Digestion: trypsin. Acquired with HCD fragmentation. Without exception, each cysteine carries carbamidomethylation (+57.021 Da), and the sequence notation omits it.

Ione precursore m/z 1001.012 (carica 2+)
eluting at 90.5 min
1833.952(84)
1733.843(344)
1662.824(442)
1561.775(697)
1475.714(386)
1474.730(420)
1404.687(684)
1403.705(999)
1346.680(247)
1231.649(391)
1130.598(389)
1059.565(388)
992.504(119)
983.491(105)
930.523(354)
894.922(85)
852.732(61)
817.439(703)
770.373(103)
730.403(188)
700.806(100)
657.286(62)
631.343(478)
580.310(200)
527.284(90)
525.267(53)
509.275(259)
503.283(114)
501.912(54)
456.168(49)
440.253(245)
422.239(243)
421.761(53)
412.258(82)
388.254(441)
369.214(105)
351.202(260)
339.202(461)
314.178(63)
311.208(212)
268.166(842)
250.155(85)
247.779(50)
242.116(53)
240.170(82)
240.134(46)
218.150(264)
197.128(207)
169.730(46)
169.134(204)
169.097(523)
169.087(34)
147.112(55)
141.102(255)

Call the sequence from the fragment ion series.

The precursor at m/z 1001.012 with charge 2+ has a neutral mass of 2000.009 Da.

The y ions, taken from the C-terminus, build up from water plus a proton (19.018):
y1 147.112: +128.094 = K
y2 218.150: +71.038 = A
y4 388.254: +170.104 = possibly A + V, or G + L/I
y5 503.283: +115.029 = D
y6 631.343: +128.060 = Q
y7 730.403: +99.060 = V
y8 817.439: +87.036 = S
y9 930.523: +113.084 = L/I
y10 1059.565: +129.042 = E
y11 1130.598: +71.033 = A
y12 1231.649: +101.051 = T
y13 1346.680: +115.031 = D
y14 1403.705: +57.025 = G
y15 1474.730: +71.025 = A
y16 1561.775: +87.045 = S
y17 1662.824: +101.049 = T
y18 1733.843: +71.019 = A
Last y ion to whole peptide (MH+): 267.17 = a gap (residues unknown)

From the N-terminus, the b series, with one proton (1.007) as its origin:
b2 169.097: +168.090 = possibly A + P
b3 268.166: +99.069 = V
b4 339.202: +71.036 = A
b5 440.253: +101.051 = T
b6 527.284: +87.031 = S
b? 770.373: +243.089 = possibly D + Q, or E + N, or G + W

Putting the steps together: <168.090>VATSAGDTAELSVQD<170.104>AK. This is not a full sequence. L = Leu or Ile.

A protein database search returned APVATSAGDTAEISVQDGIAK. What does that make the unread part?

The gap of 168.090 is AP, calculated 168.090.
The gap of 170.104 is GI, calculated 170.106.
Calculated mass 2000.006 Da; observed 2000.009 Da.

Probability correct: 99%
Fragment matches:
m/z 141.102: a2
m/z 147.112: y1
m/z 169.097: b2
m/z 169.134: int(PV-CO)
m/z 197.128: int(PV)
m/z 218.150: y2
m/z 240.170: a3
m/z 250.155: b3-H2O
m/z 268.166: b3
m/z 311.208: a4
m/z 339.202: b4
m/z 369.214: int(PVAT)
m/z 388.254: y4
m/z 412.258: a5
m/z 422.239: b5-H2O
m/z 440.253: b5
m/z 503.283: y5
m/z 509.275: b6-H2O
m/z 527.284: b6
m/z 580.310: b7-H2O
m/z 631.343: y6
m/z 730.403: y7
m/z 770.373: b9
m/z 817.439: y8
m/z 930.523: y9
m/z 992.504: prec-NH3^2+
m/z 1059.565: y10
m/z 1130.598: y11
m/z 1231.649: y12
m/z 1346.680: y13
m/z 1403.705: y14
m/z 1474.730: y15
m/z 1561.775: y16
m/z 1662.824: y17
m/z 1733.843: y18